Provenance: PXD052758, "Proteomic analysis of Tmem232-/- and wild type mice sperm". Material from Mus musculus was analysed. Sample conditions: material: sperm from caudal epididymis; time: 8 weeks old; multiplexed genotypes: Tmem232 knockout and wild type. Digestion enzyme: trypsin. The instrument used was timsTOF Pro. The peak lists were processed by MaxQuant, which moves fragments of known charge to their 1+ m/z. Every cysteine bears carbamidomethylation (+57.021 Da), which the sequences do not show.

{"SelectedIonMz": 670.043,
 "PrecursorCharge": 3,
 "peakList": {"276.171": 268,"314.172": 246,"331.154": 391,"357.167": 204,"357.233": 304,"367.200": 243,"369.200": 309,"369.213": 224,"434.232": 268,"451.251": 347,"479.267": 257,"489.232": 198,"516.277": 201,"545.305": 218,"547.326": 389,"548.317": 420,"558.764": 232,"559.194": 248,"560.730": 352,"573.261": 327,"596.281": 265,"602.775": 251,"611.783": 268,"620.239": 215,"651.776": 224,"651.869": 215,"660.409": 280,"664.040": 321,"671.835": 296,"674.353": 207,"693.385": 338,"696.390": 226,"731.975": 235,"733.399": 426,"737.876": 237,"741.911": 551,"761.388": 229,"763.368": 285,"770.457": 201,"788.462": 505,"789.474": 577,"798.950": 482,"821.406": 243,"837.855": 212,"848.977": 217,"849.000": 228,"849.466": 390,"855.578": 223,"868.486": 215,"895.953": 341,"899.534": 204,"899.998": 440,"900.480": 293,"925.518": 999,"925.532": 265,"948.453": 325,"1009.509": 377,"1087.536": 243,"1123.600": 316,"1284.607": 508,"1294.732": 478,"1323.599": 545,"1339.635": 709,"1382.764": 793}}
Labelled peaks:
y2 276.171
y4 434.232
y5 547.326
y6 660.409
y7 788.462
y8 925.518
y11 1294.732
y13^2 741.911
y15^2 848.977
y7-H2O 770.457
y13-NH3^2 733.399
b7-H2O 696.390
prec-H2O^3 664.040
Top candidate: PITTLTSQQIHQILASTR
Certainty: 0.99
Modifications: none
Share of listed intensity explained: 24%
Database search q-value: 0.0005
Taxon: Mus musculus
Specificity: one end was not made by the enzyme